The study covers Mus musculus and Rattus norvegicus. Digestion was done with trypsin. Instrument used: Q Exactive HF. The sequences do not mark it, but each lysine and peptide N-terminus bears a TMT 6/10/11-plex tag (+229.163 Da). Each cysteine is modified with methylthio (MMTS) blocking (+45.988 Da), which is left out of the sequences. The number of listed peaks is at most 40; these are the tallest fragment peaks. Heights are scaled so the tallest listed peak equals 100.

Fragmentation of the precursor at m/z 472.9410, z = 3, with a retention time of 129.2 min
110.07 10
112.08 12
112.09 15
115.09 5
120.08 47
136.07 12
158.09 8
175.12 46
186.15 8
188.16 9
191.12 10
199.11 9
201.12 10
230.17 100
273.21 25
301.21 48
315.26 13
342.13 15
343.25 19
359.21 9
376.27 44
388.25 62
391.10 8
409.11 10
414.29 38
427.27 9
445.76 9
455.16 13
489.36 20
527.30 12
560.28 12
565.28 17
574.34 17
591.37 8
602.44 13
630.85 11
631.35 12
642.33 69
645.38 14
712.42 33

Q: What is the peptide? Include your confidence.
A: {"APEDLAFLRR": "99%"}

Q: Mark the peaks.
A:
175.12: y1
591.37: y4
388.25: y6^2+
445.76: y7^2+
301.21: b1
527.30: b3
642.33: b4
158.09: y1-NH3
427.27: y3-NH3
574.34: y4-NH3
645.38: y5-NH3
273.21: a1
342.13: internal-PED
112.09: immonium R-NH3
120.08: immonium F
230.17: tag ion

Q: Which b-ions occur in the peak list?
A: b1, b3 and b4.

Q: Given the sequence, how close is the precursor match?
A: Error in ppm: -5.4 (calculated m/z 472.9435).

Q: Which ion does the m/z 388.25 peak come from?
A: Identity of m/z 388.25: y6^2+ - the last 6 residues (LAFLRR), charge 2+.

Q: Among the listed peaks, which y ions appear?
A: y1, y4, y6 and y7.